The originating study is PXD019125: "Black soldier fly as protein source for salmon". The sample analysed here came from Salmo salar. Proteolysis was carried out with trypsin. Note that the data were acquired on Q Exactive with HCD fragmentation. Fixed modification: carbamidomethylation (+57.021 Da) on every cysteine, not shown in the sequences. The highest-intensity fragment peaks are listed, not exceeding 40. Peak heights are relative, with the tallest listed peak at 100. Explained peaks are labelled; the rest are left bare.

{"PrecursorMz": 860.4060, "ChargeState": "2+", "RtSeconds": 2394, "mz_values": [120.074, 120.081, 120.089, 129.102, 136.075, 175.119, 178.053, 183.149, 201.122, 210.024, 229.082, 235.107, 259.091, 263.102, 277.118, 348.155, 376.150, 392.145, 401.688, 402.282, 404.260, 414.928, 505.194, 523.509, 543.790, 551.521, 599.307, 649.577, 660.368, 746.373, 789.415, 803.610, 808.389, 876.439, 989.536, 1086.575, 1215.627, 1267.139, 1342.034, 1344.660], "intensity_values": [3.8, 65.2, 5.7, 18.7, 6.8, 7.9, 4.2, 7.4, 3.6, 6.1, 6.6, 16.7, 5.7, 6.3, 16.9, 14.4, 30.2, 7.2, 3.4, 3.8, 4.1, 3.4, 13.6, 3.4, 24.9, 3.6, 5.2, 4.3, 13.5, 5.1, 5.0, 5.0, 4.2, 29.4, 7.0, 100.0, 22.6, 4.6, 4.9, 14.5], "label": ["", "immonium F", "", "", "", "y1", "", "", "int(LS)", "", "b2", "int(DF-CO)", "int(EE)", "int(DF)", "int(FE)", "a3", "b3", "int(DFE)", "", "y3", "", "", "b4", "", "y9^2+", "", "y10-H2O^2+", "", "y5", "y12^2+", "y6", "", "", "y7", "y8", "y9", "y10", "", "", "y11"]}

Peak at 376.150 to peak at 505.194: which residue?
Observed 129.044, residue mass 129.043, matched to glutamate (E).

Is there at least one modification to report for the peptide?
Yes, as follows: acetylation on the N-terminus.

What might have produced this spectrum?
(ac)-ADFEEPLSEEEKVR
Estimated probability: 99%

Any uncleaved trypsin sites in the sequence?
1 missed, following K12.

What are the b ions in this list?
b2, b3 and b4.